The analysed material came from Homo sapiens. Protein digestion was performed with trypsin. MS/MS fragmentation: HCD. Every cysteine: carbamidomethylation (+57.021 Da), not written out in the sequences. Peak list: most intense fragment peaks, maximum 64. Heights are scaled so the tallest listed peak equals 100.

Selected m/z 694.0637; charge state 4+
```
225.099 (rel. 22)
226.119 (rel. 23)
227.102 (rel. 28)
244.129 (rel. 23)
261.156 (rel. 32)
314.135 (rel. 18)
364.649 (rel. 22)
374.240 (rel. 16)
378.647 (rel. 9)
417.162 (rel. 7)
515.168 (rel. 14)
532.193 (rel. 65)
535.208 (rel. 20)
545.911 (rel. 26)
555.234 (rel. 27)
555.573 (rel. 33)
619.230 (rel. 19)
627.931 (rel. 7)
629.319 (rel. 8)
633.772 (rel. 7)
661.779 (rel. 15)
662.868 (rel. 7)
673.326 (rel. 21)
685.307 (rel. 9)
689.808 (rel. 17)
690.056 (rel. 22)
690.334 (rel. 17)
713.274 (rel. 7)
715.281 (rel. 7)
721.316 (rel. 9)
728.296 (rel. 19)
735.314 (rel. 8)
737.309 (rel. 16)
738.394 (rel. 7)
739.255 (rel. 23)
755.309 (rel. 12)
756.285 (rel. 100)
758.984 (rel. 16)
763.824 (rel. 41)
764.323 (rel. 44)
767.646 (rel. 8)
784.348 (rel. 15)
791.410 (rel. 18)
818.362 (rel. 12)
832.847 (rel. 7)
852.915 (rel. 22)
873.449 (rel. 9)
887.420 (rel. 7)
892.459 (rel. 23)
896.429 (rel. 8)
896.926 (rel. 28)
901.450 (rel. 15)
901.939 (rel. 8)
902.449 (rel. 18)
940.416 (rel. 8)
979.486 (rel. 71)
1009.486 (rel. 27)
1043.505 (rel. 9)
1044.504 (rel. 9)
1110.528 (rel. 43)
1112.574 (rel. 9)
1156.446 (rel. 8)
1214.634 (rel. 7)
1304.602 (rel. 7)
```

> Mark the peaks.
225.099: int SH, 227.102: int PE, 244.129: y2-NH3, 261.156: y2, 314.135: int PES, 374.240: y3, 378.647: b6^2, 417.162: b3, 515.168: b4-NH3, 532.193: b4, 535.208: b9^2, 555.234: b15^3, 555.573: b15^3 M+1, 619.230: b5, 627.931: b17^3, 661.779: b12^2, 673.326: y19^3, 689.808: precursor-NH3^4, 690.056: precursor-NH3^4 M+1, 735.314: b13^2, 739.255: b6-NH3, 755.309: b14-NH3^2, 756.285: b6, 763.824: b14^2, 764.323: b14^2 M+1, 767.646: b21^3, 791.410: y7, 852.915: y16^2, 887.420: y17-H2O^2, 892.459: y8, 896.429: y17^2, 979.486: y9, 1009.486: y19^2, 1110.528: y10, 1304.602: y12

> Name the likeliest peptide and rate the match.
[Carbamyl]-RCGDSHPESPVGFGHMSTTGCVLNK (0.99)

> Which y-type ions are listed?
y2, y3, y7, y8, y9, y10, y12, y16, y17 and y19.

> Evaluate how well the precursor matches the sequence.
Against the calculated m/z of 694.0614, the error is +3.3 ppm.

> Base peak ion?
m/z 756.285 is due to b6, that is, the first 6 residues (RCGDSH), charge 1+.